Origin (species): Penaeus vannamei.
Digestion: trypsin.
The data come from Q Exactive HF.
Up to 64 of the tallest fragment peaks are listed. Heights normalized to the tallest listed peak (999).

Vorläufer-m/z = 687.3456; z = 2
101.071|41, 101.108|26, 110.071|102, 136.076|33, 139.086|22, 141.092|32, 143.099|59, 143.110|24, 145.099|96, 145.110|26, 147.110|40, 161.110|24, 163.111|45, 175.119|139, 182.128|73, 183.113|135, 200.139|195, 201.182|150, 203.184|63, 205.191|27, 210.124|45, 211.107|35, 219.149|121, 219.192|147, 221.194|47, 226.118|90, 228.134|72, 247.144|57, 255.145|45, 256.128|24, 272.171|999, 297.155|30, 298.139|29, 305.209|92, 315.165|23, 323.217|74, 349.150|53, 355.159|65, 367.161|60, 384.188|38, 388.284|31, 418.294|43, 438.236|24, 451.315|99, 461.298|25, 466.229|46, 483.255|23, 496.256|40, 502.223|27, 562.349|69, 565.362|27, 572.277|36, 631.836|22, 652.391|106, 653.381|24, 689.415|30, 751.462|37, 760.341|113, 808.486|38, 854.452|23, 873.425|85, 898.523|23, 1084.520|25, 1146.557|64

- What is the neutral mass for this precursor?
  First m/z − 1.00728, then × 2: 1372.677 Da.

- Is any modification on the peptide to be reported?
  The answer is no.

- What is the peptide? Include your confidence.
  QVSSVLGMGQDPR (firm)

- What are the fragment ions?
  175.119: y1
272.171: y2
572.277: y5
760.341: y7
873.425: y8
1146.557: y11
228.134: b2
315.165: b3
255.145: y2-NH3
210.124: b2-H2O
211.107: b2-NH3
297.155: b3-H2O
298.139: b3-NH3
384.188: b4-H2O
483.255: b5-H2O
101.071: a1
200.139: a2

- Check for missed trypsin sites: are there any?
  There are none.

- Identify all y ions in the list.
  y1, y2, y5, y7, y8 and y11.

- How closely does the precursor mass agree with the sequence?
  The expected m/z is 687.3457, making the error -0.2 ppm.

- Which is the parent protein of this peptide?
  Alpha-mannosidase (C7M84_021358, A0A3R7QZR3), residues 417 to 429.